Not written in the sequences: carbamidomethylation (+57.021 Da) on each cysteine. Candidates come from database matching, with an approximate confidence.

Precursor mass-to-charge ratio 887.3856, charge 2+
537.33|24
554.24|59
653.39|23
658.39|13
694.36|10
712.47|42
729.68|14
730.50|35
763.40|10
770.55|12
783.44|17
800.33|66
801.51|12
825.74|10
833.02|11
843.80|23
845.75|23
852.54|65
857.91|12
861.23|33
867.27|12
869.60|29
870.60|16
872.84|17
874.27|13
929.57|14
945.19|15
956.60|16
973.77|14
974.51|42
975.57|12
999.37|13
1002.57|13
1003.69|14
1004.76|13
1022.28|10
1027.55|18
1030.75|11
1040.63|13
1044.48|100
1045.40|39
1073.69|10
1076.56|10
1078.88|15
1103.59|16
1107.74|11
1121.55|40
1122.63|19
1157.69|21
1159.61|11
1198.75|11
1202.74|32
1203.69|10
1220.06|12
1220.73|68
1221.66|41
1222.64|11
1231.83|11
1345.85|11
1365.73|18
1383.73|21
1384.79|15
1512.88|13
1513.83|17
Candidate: AIDESTIDEFVYENE
Confidence: 99%
Precursor error: -3.5 ppm | Intensity explained: 56% | Bonds covered: 8 of 14 | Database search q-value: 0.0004 | Protein: Biotin carboxyl carrier protein of acetyl-CoA carboxylase (accB, P49786) | Specificity: one end was not made by the enzyme | Residues whose order the peaks leave open: A1-T6, N14-E15
Peak identities: y8 at 1044.48, b11 at 1220.73, y6 at 800.33, y4 at 554.24, b7-H2O at 712.47, b9 at 974.51, b11 isotope at 1221.66, b10 at 1121.55, y8 isotope at 1045.40, b7 at 730.50, b11-H2O at 1202.74, y5 at 653.39, b12 at 1383.73, y9 at 1157.69, b10 isotope at 1122.63, b12-H2O at 1365.73, y6-NH3 at 783.44, b9-H2O at 956.60, b10-H2O at 1103.59, b12 isotope at 1384.79, y7 at 929.57, b13 at 1512.88, y6 isotope at 801.51, b9 isotope at 975.57, b11-H2O isotope at 1203.69

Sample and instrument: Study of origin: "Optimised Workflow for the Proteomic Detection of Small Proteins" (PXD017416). The origin of the sample is Bacillus subtilis subsp. subtilis str. 168. Sample conditions: strain: 168 trp+; material: cells (intracellular proteins); extract: Lys-C digest; method: LTQ Orbitrap Elite, CID. Fragmented by CID. Expect fragment mass errors of up to 0.5 m/z.